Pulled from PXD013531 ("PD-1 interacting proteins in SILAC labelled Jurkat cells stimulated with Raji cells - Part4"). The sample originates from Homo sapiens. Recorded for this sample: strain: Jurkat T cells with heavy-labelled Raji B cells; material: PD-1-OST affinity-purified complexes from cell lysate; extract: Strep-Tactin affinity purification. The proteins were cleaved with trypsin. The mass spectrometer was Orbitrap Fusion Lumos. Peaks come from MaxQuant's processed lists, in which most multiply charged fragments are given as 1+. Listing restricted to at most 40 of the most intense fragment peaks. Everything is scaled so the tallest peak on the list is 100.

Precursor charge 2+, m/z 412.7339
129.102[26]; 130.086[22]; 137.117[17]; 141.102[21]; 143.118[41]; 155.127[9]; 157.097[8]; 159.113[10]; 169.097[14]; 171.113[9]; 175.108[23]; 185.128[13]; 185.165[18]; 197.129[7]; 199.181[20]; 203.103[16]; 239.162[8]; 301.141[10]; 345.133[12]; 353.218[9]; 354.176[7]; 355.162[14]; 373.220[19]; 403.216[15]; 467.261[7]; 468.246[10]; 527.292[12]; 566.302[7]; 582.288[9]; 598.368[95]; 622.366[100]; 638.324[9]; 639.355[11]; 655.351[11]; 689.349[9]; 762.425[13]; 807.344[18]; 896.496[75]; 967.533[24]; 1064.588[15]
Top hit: no reliable match
Precursor neutral mass: 823.453 Da